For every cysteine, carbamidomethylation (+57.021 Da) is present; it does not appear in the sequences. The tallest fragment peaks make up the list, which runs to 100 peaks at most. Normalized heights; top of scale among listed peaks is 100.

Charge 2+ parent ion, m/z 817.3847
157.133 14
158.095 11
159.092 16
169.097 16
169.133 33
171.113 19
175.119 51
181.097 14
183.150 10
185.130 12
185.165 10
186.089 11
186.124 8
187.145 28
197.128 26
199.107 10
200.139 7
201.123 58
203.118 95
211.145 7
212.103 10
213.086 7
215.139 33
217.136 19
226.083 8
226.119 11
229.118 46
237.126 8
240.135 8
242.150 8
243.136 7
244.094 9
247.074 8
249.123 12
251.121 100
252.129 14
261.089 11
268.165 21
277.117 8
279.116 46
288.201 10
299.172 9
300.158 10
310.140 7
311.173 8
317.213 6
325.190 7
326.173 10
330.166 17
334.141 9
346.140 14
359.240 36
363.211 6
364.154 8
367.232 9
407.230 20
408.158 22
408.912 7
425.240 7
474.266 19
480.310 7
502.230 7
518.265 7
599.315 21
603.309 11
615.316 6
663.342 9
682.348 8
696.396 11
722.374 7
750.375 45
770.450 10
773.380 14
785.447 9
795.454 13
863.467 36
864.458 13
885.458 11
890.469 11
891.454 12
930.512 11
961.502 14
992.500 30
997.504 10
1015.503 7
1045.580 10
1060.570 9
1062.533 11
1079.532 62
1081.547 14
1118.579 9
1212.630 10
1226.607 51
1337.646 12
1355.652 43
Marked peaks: y1 = 175.119, y2 = 288.201, y3 = 359.240, y4 = 474.266, y5 = 603.309, y6 = 750.375, y7 = 863.467, y8 = 992.500, y9 = 1079.532, y10 = 1226.607, y11 = 1355.652, b2 = 279.116, b3 = 408.158, y1-NH3 = 158.095, y11-H2O = 1337.646, a2 = 251.121, int. SEL = 330.166
Peptide call: FMEFSELFEDAIR
Posterior probability: 0.99
Error: +3.3 ppm | Share of listed intensity explained: 36% | Bonds covered: 11 of 12 | Organism: Cupriavidus metallidurans | Residues whose order the peaks leave open: F1-M2

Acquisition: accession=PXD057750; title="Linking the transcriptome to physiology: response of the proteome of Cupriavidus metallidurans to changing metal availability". organism=Cupriavidus metallidurans CH34. Sample details: medium: Tris-buffered mineral salt medium with sodium gluconate. Protein digestion was performed with trypsin. The instrument in this experiment was Orbitrap Exploris 480; ions were fragmented by HCD.